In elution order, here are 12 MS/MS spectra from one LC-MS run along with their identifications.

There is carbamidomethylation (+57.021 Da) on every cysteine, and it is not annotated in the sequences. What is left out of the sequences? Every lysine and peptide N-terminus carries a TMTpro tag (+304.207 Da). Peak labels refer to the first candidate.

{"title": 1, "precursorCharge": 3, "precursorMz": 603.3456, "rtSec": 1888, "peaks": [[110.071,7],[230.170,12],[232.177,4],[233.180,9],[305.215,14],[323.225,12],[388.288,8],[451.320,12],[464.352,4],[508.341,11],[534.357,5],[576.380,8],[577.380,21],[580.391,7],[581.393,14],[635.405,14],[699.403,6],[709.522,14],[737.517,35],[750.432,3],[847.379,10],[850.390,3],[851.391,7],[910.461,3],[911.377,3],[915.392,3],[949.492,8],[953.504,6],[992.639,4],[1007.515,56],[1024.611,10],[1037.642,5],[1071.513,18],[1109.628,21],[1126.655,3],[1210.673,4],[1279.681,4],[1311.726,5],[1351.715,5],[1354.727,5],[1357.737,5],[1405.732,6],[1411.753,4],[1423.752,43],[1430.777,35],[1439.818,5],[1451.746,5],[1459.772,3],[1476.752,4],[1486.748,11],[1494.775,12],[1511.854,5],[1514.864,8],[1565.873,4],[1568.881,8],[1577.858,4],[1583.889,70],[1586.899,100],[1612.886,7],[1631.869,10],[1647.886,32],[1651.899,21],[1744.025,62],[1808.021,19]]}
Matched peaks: 305.215 -> cleaved tag, 451.320 -> y1, 534.357 -> y2-CH4SO, 635.405 -> y3-CH4SO, 699.403 -> y3, 709.522 -> a1, 737.517 -> b1, 750.432 -> y4-CH4SO, 910.461 -> y5-CH4SO, 1007.515 -> y6-CH4SO, 1071.513 -> y6, 1109.628 -> b4, 1210.673 -> b5, 1808.021 -> precursor
Candidate sequences:
1) KPCDTM[Oxidation]K (0.90)
Formula: C59[13C]21H137N13[15N]6O22S2 | Theoretical neutral mass: 1807.0154 Da | Intensity explained: 25% | Bond coverage: 4 of 6 | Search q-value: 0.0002 | Order not fixed by the main ion series: P2-D4

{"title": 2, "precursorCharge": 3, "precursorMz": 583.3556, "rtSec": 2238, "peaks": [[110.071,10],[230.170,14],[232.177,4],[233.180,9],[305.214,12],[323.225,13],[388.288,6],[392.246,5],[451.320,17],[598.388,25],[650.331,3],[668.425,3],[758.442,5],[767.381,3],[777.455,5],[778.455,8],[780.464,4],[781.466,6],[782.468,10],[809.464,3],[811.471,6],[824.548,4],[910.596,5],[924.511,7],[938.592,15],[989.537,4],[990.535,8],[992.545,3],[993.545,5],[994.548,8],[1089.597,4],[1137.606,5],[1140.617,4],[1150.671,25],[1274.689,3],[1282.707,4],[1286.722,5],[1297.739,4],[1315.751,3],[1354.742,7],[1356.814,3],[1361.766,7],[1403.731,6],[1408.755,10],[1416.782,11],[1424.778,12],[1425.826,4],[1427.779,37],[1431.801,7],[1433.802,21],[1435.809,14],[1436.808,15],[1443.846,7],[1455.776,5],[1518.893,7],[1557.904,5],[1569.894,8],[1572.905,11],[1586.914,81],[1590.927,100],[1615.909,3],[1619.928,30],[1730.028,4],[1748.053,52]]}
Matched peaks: 305.214 -> cleaved tag, 392.246 -> b1, 451.320 -> y1, 598.388 -> y2, 824.548 -> b2, 910.596 -> a3, 924.511 -> y5, 938.592 -> b3, 1150.671 -> b5, 1297.739 -> b6, 1356.814 -> y6, 1748.053 -> precursor
Candidate sequences:
1) SKNPDFK (0.90)
Formula: C61[13C]21H133N13[15N]6O21 | Theoretical neutral mass: 1747.0450 Da | Intensity explained: 23% | Bond coverage: 5 of 6 | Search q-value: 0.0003 | Order not fixed by the main ion series: P4-D5

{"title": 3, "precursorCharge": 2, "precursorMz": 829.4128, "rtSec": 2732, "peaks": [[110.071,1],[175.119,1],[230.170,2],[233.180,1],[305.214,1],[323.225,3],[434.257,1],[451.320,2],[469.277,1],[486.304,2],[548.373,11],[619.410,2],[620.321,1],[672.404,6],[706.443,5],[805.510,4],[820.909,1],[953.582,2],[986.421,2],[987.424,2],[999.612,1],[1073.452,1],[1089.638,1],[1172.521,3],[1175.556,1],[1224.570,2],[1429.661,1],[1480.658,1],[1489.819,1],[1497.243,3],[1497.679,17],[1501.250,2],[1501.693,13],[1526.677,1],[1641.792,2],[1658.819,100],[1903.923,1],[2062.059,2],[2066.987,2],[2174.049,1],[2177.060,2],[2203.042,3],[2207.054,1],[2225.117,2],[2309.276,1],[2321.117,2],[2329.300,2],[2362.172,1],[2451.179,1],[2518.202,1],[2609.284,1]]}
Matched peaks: 175.119 -> y1, 305.214 -> cleaved tag, 434.257 -> b1, 469.277 -> y4-NH3, 486.304 -> y4, 672.404 -> y6, 986.421 -> b5, 1073.452 -> b6, 1172.521 -> b7, 1224.570 -> y10
Candidate sequences:
1) ENCYDSVPITR (0.90)
Formula: C64[13C]7H113N17[15N]2O24S | Theoretical neutral mass: 1656.8102 Da | Intensity explained: 9% | Bond coverage: 5 of 10 | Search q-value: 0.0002 | Order not fixed by the main ion series: N2-D5, P8-T10

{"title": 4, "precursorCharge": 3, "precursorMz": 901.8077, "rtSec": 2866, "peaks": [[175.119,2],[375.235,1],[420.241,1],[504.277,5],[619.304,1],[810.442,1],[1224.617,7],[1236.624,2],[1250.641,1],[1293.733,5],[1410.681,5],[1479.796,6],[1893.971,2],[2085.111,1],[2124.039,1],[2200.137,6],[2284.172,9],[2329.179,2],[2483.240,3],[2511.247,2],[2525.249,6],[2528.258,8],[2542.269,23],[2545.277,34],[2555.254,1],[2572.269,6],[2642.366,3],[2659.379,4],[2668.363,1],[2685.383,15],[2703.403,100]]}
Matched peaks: 175.119 -> y1, 375.235 -> y3, 420.241 -> b1, 504.277 -> y4, 619.304 -> y5, 810.442 -> b4, 1224.617 -> b8, 1293.733 -> y8, 1410.681 -> b10, 1479.796 -> y10, 1893.971 -> y14, 2085.111 -> b13, 2200.137 -> b14, 2284.172 -> y17, 2329.179 -> b15, 2703.403 -> precursor
Candidate sequences:
1) DAYRPTTDADKIEDEVTR (0.90)
Formula: C103[13C]14H189N27[15N]4O41 | Theoretical neutral mass: 2702.4008 Da | Intensity explained: 58% | Bond coverage: 8 of 17 | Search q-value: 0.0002 | Order not fixed by the main ion series: A2-R4, P5-D8, A9-D10, K11-E13, V16-T17

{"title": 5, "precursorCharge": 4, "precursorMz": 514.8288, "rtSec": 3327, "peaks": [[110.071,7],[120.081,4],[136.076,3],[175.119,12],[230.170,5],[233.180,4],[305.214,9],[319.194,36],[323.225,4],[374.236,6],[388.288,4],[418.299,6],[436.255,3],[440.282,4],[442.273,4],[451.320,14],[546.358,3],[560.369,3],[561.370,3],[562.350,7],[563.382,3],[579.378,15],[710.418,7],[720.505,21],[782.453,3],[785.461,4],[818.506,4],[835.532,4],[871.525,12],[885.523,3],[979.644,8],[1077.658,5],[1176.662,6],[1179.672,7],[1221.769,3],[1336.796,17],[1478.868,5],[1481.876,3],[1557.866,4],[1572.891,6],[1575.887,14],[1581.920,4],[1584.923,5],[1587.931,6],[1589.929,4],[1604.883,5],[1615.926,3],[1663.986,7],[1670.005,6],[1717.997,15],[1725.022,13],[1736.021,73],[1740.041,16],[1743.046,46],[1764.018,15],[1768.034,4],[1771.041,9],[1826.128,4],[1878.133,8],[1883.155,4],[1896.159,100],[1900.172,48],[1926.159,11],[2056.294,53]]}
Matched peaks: 175.119 -> y1, 305.214 -> cleaved tag, 418.299 -> b1, 720.505 -> y3, 818.506 -> y4-NH3, 835.532 -> y4, 979.644 -> b3, 1077.658 -> y6, 1221.769 -> b5, 1336.796 -> b6, 2056.294 -> precursor
Candidate sequences:
1) IKELEDLKR (0.90)
Formula: C74[13C]21H165N17[15N]6O25 | Theoretical neutral mass: 2055.2874 Da | Intensity explained: 19% | Bond coverage: 5 of 8 | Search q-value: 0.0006 | Order not fixed by the main ion series: K2-E3, L4-E5, L7-K8

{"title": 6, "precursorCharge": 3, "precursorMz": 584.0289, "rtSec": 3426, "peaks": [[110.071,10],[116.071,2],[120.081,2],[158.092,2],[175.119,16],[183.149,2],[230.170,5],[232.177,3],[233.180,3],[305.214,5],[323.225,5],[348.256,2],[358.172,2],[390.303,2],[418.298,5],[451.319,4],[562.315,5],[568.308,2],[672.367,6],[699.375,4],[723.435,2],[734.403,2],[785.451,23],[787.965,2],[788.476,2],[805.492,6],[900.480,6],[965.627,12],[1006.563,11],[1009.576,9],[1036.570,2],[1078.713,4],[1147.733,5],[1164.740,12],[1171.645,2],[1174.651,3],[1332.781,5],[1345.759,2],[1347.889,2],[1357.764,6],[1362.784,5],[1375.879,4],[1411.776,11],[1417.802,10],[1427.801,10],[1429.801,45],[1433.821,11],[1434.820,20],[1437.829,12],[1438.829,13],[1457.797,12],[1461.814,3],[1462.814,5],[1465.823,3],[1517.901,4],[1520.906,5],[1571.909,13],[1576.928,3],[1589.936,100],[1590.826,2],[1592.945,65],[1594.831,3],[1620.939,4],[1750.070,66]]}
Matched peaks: 158.092 -> y1-NH3, 175.119 -> y1, 305.214 -> cleaved tag, 358.172 -> y3-NH3, 390.303 -> a1, 418.298 -> b1, 568.308 -> y5-NH3, 672.367 -> y6, 785.451 -> y7, 788.476 -> b9 2+, 900.480 -> y8, 965.627 -> b3, 1078.713 -> b4, 1147.733 -> b5-H2O, 1332.781 -> y9, 1347.889 -> a7, 1375.879 -> b7, 1750.070 -> precursor
Candidate sequences:
1) LKDLSPIAER (0.99)
Formula: C66[13C]14H138N16[15N]4O22 | Theoretical neutral mass: 1749.0646 Da | Intensity explained: 27% | Bond coverage: 6 of 9 | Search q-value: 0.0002 | Order not fixed by the main ion series: S5-I7, A8-E9

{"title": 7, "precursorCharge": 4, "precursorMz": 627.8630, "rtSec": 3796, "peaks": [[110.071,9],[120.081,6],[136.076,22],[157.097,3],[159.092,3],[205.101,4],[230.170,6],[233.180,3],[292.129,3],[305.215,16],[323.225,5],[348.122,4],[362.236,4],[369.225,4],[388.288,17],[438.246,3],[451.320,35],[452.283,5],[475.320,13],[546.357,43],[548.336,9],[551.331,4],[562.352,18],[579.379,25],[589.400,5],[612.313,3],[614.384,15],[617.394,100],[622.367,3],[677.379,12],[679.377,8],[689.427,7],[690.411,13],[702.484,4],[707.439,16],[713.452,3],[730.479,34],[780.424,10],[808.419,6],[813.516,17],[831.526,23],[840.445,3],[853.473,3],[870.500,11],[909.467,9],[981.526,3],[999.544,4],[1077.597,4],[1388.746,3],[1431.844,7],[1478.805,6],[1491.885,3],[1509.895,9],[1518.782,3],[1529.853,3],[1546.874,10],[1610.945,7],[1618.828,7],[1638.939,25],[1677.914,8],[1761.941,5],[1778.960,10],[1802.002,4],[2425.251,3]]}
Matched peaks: 136.076 -> Imm-Y, 292.129 -> internal YQ, 305.215 -> cleaved tag, 348.122 -> internal TMD, 362.236 -> b1, 451.320 -> y1, 475.320 -> b2, 546.357 -> b3, 548.336 -> internal DK, 562.352 -> y2-NH3, 579.379 -> y2, 589.400 -> a4, 617.394 -> b4, 677.379 -> internal DKE, 679.377 -> internal MDK, 689.427 -> y3-H2O, 690.411 -> y3-NH3, 702.484 -> a5, 707.439 -> y3, 730.479 -> b5, 780.424 -> internal TMDK, 808.419 -> internal MDKE, 813.516 -> b6-H2O, 831.526 -> b6, 840.445 -> internal DKEY, 853.473 -> y4-NH3, 870.500 -> y4, 981.526 -> y5-H2O, 999.544 -> y5, 1077.597 -> b8, 1431.844 -> y6, 1491.885 -> b9-H2O, 1509.895 -> b9, 1529.853 -> y7-NH3, 1546.874 -> y7, 1610.945 -> a10, 1638.939 -> b10, 1677.914 -> y8, 1761.941 -> y9-NH3, 1778.960 -> y9, 1802.002 -> b11
Candidate sequences:
1) GLAAITMDKEYQQK (0.99)
Formula: C93[13C]21H189N21[15N]6O32S | Theoretical neutral mass: 2507.4239 Da | Intensity explained: 82% | Bond coverage: 13 of 13 | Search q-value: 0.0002 | Order not fixed by the main ion series: none

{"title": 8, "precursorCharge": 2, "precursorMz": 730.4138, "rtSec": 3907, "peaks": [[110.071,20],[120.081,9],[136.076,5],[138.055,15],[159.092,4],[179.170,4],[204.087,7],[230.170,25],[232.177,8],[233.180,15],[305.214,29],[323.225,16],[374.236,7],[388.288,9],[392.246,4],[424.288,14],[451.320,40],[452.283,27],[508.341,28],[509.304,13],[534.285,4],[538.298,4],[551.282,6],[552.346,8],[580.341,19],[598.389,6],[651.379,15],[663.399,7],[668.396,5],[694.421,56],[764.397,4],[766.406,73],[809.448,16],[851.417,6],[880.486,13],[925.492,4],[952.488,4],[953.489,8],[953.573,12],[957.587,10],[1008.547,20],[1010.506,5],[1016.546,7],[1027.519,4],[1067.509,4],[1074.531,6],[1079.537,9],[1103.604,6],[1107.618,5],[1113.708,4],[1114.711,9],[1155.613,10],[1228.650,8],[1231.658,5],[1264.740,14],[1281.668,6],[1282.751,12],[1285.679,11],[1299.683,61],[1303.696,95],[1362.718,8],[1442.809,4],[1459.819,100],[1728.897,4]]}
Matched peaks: 120.081 -> Imm-F, 159.092 -> Imm-W, 305.214 -> cleaved tag, 424.288 -> a1, 451.320 -> y1, 452.283 -> b1, 508.341 -> y2, 509.304 -> b2, 552.346 -> a3, 580.341 -> b3, 651.379 -> b4, 694.421 -> y3, 766.406 -> b5, 809.448 -> y4, 880.486 -> y5, 952.488 -> b6, 1008.547 -> y7, 1459.819 -> precursor
Candidate sequences:
1) FGAADWGK (0.99)
Formula: C56[13C]14H104N12[15N]4O17 | Theoretical neutral mass: 1458.8116 Da | Intensity explained: 49% | Bond coverage: 7 of 7 | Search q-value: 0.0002 | Order not fixed by the main ion series: none

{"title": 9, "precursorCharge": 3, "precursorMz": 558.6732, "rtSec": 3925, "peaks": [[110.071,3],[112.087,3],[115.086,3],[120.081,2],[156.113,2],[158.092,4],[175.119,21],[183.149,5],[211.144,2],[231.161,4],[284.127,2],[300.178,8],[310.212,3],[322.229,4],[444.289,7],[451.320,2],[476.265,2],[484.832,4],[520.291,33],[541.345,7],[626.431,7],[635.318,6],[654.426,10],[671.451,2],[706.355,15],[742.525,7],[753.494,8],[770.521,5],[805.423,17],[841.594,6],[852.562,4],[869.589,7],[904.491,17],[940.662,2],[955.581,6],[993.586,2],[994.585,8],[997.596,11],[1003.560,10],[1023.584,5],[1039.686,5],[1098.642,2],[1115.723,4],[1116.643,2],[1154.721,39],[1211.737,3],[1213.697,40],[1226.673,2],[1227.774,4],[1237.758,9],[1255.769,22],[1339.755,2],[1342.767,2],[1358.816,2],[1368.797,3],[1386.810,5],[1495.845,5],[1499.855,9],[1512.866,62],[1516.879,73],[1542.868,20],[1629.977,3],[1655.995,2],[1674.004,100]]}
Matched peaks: 112.087 -> Imm-R-NH3, 158.092 -> y1-NH3, 175.119 -> y1, 183.149 -> internal PI-CO, 211.144 -> internal PI, 231.161 -> b1 2+, 310.212 -> internal PIV, 484.832 -> b6 2+, 520.291 -> y4, 541.345 -> b2-NH3, 635.318 -> y5, 654.426 -> b3-NH3, 671.451 -> b3, 706.355 -> y6, 742.525 -> a4, 753.494 -> b4-NH3, 770.521 -> b4, 805.423 -> y7, 841.594 -> a5, 852.562 -> b5-NH3, 869.589 -> b5, 904.491 -> y8, 1003.560 -> y9, 1039.686 -> b7, 1098.642 -> y10-H2O, 1116.643 -> y10, 1154.721 -> b8, 1213.697 -> y11, 1227.774 -> a9, 1237.758 -> b9-H2O, 1255.769 -> b9, 1358.816 -> a10, 1368.797 -> b10-H2O, 1386.810 -> b10, 1674.004 -> precursor
Candidate sequences:
1) RPIVVVADTMLR (0.99)
Formula: C68[13C]7H133N19[15N]2O19S | Theoretical neutral mass: 1672.9983 Da | Intensity explained: 62% | Bond coverage: 11 of 11 | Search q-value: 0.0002 | Order not fixed by the main ion series: none

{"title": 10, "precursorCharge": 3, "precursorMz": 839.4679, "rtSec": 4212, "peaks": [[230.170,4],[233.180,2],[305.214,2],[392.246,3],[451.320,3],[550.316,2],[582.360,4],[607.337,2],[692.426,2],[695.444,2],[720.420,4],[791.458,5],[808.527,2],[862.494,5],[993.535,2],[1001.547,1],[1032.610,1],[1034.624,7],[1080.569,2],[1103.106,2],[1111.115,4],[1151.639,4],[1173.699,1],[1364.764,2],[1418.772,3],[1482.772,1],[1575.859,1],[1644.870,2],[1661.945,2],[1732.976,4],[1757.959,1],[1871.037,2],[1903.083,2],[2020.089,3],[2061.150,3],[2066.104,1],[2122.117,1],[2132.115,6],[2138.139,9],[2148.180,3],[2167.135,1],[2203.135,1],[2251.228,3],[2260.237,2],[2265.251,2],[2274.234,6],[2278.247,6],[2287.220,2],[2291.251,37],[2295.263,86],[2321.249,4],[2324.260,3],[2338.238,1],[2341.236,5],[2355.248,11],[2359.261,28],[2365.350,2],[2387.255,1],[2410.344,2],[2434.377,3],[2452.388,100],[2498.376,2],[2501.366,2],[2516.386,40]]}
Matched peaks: 305.214 -> cleaved tag, 392.246 -> b1, 451.320 -> y1, 550.316 -> b3, 582.360 -> y2, 607.337 -> b4, 692.426 -> a5, 695.444 -> y3, 720.420 -> b5, 791.458 -> b6, 808.527 -> y4, 862.494 -> b7, 993.535 -> b8, 1034.624 -> y6, 1080.569 -> b9, 1173.699 -> y7-NH3, 1418.772 -> b12-CH4SO, 1482.772 -> b12, 1644.870 -> b14-CH4SO, 1661.945 -> y12-CH4SO, 1732.976 -> y13-CH4SO, 1757.959 -> b15-CH4SO, 1871.037 -> b16-CH4SO, 1903.083 -> y15-CH4SO, 2061.150 -> y17-CH4SO, 2516.386 -> precursor
Candidate sequences:
1) SGTGIAAMSVM[Oxidation]RPELIMK (0.90)
Formula: C96[13C]14H192N24[15N]4O31S3 | Theoretical neutral mass: 2515.3822 Da | Intensity explained: 23% | Bond coverage: 13 of 17 | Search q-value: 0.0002 | Order not fixed by the main ion series: G2-T3, V10-R12, P13-E14

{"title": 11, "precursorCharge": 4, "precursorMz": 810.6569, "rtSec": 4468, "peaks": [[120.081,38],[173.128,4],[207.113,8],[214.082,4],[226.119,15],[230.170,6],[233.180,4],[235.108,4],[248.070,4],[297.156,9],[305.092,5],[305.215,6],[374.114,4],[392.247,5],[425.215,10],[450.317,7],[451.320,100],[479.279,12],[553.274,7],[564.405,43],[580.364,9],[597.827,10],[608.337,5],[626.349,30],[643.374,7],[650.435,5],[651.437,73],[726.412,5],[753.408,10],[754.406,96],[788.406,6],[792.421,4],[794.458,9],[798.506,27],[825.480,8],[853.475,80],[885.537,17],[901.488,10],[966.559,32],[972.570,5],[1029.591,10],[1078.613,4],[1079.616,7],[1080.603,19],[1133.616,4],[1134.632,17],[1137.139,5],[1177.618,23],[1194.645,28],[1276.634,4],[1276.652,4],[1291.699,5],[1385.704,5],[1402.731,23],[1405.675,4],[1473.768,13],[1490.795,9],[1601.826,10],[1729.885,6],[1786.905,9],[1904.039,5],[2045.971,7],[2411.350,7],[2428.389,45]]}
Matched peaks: 120.081 -> Imm-F, 207.113 -> internal SF-CO, 226.119 -> internal PQ, 235.108 -> internal SF, 248.070 -> internal CS, 297.156 -> internal PQA, 305.092 -> internal GCS, 305.215 -> cleaved tag, 392.247 -> b1, 425.215 -> internal PQAQ, 451.320 -> y1, 479.279 -> b2, 553.274 -> internal PQAQQ, 564.405 -> y2, 608.337 -> b3-H2O, 626.349 -> b3, 651.437 -> y3, 726.412 -> a4, 754.406 -> b4, 798.506 -> y4, 825.480 -> a5, 853.475 -> b5, 885.537 -> y5, 966.559 -> b6, 972.570 -> y6, 1029.591 -> y7, 1080.603 -> b7, 1177.618 -> b8-NH3, 1194.645 -> b8, 1276.652 -> y9, 1291.699 -> b9, 1402.731 -> b10-NH3, 1473.768 -> b11-NH3, 1490.795 -> b11, 1601.826 -> b12-NH3, 1729.885 -> b13-NH3, 1786.905 -> b14-NH3, 2045.971 -> y16
Candidate sequences:
1) SSFQVLNNPQAQQGCSCGSSFSIK (0.99)
Formula: C125[13C]14H221N35[15N]4O45S2 | Theoretical neutral mass: 3238.5996 Da | Intensity explained: 80% | Bond coverage: 18 of 23 | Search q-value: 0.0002 | Order not fixed by the main ion series: Q10-A11, Q12-C15, S16-C17

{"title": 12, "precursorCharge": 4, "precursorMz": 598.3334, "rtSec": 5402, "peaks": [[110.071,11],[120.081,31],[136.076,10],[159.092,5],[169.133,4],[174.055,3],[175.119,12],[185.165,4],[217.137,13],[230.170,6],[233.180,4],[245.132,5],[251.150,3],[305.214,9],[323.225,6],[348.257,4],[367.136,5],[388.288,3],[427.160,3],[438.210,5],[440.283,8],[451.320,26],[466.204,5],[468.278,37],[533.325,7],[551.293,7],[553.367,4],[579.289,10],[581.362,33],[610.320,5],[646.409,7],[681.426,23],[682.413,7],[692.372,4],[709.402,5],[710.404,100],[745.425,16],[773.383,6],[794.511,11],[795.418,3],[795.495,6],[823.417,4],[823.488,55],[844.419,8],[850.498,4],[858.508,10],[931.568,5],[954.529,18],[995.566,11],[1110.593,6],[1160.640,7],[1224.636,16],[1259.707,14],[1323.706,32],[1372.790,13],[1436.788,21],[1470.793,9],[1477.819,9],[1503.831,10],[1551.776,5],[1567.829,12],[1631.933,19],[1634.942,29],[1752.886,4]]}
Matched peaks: 110.071 -> Imm-H, 120.081 -> Imm-F, 136.076 -> Imm-Y, 217.137 -> internal LM-CO, 245.132 -> internal LM, 251.150 -> internal HL, 305.214 -> cleaved tag, 367.136 -> internal NDH, 440.283 -> a1, 451.320 -> y1, 466.204 -> internal VNDH, 468.278 -> b1, 553.367 -> a2, 581.362 -> b2, 681.426 -> y3-CH4SO, 682.413 -> a3, 710.404 -> b3, 745.425 -> y3, 794.511 -> y4-CH4SO, 795.495 -> a4, 823.488 -> b4, 858.508 -> y4, 931.568 -> y5-CH4SO, 954.529 -> b5, 995.566 -> y5, 1110.593 -> y6, 1160.640 -> y7-CH4SO, 1224.636 -> y7, 1259.707 -> y8-CH4SO, 1323.706 -> y8, 1372.790 -> y9-CH4SO, 1436.788 -> y9, 1503.831 -> y10-CH4SO, 1567.829 -> y10
Candidate sequences:
1) YIELMIVNDHLM[Oxidation]FK (0.99)
Formula: C98[13C]14H178N20[15N]4O28S2 | Theoretical neutral mass: 2389.3035 Da | Intensity explained: 74% | Bond coverage: 12 of 13 | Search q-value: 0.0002 | Order not fixed by the main ion series: M12-F13

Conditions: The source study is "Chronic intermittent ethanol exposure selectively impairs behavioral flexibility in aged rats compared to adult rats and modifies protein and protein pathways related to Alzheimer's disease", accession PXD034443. Sampled organism(s): Rattus norvegicus. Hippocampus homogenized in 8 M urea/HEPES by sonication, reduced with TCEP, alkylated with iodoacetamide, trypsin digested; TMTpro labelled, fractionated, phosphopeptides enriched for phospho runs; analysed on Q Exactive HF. Sample details: material: hippocampus; time: aged (70 weeks old at start); tmt mix: ethanol gavage and water gavage rats; fraction: 12. Proteins were proteolysed with trypsin. Tandem mass spectra were obtained on Q Exactive HF.